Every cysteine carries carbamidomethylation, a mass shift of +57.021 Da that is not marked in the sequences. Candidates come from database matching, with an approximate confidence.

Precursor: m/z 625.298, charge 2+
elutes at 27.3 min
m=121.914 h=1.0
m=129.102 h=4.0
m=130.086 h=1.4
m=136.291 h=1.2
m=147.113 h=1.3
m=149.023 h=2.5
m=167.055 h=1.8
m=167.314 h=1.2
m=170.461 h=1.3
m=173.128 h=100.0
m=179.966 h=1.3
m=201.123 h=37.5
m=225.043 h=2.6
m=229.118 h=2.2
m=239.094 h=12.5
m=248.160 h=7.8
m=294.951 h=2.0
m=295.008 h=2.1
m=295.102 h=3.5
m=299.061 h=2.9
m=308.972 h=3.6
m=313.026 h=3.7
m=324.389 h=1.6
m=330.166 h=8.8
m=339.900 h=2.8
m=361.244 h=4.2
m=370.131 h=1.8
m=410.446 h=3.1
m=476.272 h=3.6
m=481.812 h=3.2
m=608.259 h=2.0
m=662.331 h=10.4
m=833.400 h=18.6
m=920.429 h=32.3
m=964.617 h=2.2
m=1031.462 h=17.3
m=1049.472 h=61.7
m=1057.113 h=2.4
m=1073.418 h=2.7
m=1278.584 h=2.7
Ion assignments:
| m/z | ion |
|---|---|
| 173.128 | a2 |
| 1049.472 | y10 |
| 201.123 | b2 |
| 920.429 | y9 |
| 833.400 | y8 |
| 1031.462 | y10-H2O |
| 662.331 | y6 |
| 330.166 | b3 |
| 248.160 | y2 |
| 361.244 | y3 |
| 129.102 | y1-H2O |
| 476.272 | y4 |
| 229.118 | int VE |
| 130.086 | y1-NH3 |
| 147.113 | y1 |
Proposed peptide: TVESGNGEDLTK, probability 0.99
Chemical formula: C50H84N14O23 | Matched intensity: 82% | Bonds covered: 8 of 11 | Protein match: Lariat debranching enzyme (DBR1, Q9UK59) | Organism: Homo sapiens | Neutral mass: 1248.581 Da | Order not fixed by the main ion series: T1-V2, G5-N6, G7-E8

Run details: The sample was obtained from Homo sapiens. The fragmentation method was HCD.